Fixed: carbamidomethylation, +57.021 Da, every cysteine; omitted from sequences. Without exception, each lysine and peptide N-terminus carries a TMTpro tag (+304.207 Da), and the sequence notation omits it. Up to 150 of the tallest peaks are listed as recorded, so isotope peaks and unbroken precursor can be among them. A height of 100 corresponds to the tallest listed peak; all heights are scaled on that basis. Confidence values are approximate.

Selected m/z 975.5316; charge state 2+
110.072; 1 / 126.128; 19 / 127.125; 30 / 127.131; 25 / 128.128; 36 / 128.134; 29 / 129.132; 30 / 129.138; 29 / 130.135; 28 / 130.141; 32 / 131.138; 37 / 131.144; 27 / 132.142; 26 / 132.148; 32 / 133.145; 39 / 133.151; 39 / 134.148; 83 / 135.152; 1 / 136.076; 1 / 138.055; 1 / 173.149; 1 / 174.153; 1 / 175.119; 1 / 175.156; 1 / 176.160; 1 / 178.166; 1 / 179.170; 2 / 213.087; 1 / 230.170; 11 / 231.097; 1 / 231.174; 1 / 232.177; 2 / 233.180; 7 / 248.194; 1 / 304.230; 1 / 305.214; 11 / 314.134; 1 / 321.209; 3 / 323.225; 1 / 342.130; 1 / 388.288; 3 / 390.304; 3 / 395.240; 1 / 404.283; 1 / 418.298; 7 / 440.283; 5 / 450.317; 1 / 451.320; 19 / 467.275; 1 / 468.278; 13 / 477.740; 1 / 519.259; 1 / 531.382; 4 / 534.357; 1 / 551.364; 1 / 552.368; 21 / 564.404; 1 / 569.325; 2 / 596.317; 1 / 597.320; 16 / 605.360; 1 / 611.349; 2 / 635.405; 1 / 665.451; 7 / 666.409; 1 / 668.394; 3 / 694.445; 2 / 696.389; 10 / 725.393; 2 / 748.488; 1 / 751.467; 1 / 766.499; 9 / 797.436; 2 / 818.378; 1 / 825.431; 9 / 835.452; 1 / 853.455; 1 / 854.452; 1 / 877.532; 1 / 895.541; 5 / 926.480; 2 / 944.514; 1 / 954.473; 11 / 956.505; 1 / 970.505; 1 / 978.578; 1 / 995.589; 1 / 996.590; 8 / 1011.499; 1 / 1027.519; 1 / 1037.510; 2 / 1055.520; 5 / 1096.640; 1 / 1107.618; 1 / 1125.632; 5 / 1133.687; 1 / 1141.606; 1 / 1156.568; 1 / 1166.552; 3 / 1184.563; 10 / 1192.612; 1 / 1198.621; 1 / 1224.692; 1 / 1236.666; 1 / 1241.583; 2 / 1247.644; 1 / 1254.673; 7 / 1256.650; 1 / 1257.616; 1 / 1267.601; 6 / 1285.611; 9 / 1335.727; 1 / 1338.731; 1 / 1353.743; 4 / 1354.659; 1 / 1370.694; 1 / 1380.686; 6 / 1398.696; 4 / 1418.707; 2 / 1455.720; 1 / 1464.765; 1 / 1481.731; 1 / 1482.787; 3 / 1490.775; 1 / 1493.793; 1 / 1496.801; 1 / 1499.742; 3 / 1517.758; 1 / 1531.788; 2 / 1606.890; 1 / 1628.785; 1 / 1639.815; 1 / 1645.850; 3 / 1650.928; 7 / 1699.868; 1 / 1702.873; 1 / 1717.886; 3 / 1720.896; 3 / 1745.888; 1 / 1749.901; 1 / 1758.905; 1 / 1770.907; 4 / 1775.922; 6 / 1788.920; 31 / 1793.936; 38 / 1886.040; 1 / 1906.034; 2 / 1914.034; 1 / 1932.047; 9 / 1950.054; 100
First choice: YEVEETETITK
Estimated confidence: 99%
Runners-up: nothing close
PTMs: only the fixed ones; Molecular formula: C74[13C]14H142N14[15N]4O30; Theoretical neutral mass: 1949.0490 Da; Error: -0.2 ppm; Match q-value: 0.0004; From protein: Caldesmon isoform X1 (CALD1, A0A9F5IH12); Species: Python bivittatus; Stretches of unproven order: none
Interpreted peaks:
126.128	tag reporter
127.125	tag reporter
127.131	tag reporter
128.128	tag reporter
128.134	tag reporter
129.132	tag reporter
129.138	tag reporter
130.135	tag reporter
130.141	tag reporter
131.138	tag reporter
131.144	tag reporter
132.142	tag reporter
132.148	tag reporter
133.145	tag reporter
133.151	tag reporter
134.148	tag reporter
135.152	tag reporter
136.076	immonium Y
213.087	int(ET-H2O)
231.097	int(ET)
305.214	whole tag
440.283	a1
451.320	y1
468.278	b1
534.357	y2-H2O
552.368	y2
569.325	a2
597.320	b2
665.451	y3
668.394	a3
696.389	b3
748.488	y4-H2O
766.499	y4
797.436	a4
825.431	b4
877.532	y5-H2O
895.541	y5
926.480	a5
954.473	b5
978.578	y6-H2O
996.590	y6
1037.510	b6-H2O
1055.520	b6
1107.618	y7-H2O
1125.632	y7
1156.568	a7
1166.552	b7-H2O
1184.563	b7
1236.666	y8-H2O
1254.673	y8
1257.616	a8
1267.601	b8-H2O
1285.611	b8
1335.727	y9-H2O
1353.743	y9
1370.694	a9
1380.686	b9-H2O
1398.696	b9
1464.765	y10-H2O
1481.731	b10-H2O
1482.787	y10
1499.742	b10
1950.054	parent

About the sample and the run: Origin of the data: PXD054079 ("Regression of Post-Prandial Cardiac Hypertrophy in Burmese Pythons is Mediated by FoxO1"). The biological material was derived from Python bivittatus. The sample: material: heart ventricle tissue; mixed: pooled feeding timepoints (TMT multiplex). Digestion protease: trypsin. Spectra were acquired on Q Exactive HF-X. Fragments with a clear isotope pattern were recalculated as singly charged ions.